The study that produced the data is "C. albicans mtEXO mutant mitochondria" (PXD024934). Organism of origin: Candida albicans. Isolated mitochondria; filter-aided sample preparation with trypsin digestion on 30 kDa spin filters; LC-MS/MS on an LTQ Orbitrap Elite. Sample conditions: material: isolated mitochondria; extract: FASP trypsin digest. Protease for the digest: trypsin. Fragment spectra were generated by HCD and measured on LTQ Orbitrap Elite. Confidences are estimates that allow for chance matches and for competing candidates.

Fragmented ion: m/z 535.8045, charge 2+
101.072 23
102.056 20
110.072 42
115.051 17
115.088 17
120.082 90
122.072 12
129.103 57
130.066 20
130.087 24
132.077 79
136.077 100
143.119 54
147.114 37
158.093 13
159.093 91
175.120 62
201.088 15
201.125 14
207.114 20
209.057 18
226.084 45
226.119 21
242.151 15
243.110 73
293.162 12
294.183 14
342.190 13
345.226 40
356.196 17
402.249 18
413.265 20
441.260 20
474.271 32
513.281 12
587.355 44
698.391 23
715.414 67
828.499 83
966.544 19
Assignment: NQLQIEGLR
Probability: 99%
Modifications: none; Elemental formula: C45H79N15O15; Explained intensity: 39%; Bond coverage: 6 of 8; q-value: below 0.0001; Protein: Eukaryotic translation initiation factor 3 subunit C (NIP1, Q5AML1); Protein positions: 706-714; Organism: Candida albicans; Stretches of unproven order: N1-Q2, G7-L8
Peak annotations: 101.072 -> Q immonium; 102.056 -> E immonium; 158.093 -> y1-NH3; 175.120 -> y1; 226.084 -> b2-NH3; 243.110 -> b2; 294.183 -> y5++; 345.226 -> y3; 356.196 -> b3; 474.271 -> y4; 587.355 -> y5; 698.391 -> y6-NH3; 715.414 -> y6; 828.499 -> y7